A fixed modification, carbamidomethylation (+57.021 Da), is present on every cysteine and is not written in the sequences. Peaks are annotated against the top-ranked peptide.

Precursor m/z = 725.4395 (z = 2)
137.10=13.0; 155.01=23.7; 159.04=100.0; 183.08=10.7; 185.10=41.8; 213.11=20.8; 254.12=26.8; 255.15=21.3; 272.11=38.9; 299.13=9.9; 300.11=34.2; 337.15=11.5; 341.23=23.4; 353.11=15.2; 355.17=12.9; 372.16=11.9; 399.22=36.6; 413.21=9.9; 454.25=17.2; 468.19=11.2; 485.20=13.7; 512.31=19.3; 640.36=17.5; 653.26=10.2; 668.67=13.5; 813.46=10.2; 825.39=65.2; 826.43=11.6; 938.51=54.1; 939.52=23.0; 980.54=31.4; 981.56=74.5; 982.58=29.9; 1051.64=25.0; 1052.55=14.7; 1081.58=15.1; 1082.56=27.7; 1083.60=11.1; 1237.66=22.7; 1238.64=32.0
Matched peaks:
y1+: 155.01
y2+: 254.12
y3+: 341.23
y4+: 454.25
y5+: 640.36
y7+: 825.39
y7++: 413.21
y8+: 938.51
y9+: 1051.64
y10+: 1237.66
b2+: 213.11
b3+: 399.22
b4+: 512.31
y1-H2O+: 137.10
a2+: 185.10
a9+: 1081.58
immonium W: 159.04
y7+ isotope: 826.43
y8+ isotope: 939.52
y9+ isotope: 1052.55
Likeliest peptide: VIWLIGQWISVK[+8.0142] (very high)
Modified residues: a heavy SILAC label on K12; Formula: C66[13C]6H112N14[15N]2O15; Cleavages seen: 9 of 11; Organism: Homo sapiens; Neutral mass: 1448.864 Da; Stretches of unproven order: V1-I2, G6-Q7

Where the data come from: Sample origin: Homo sapiens. Tandem mass spectra were obtained on Orbitrap Fusion. Fragment tolerance: 0.5 m/z.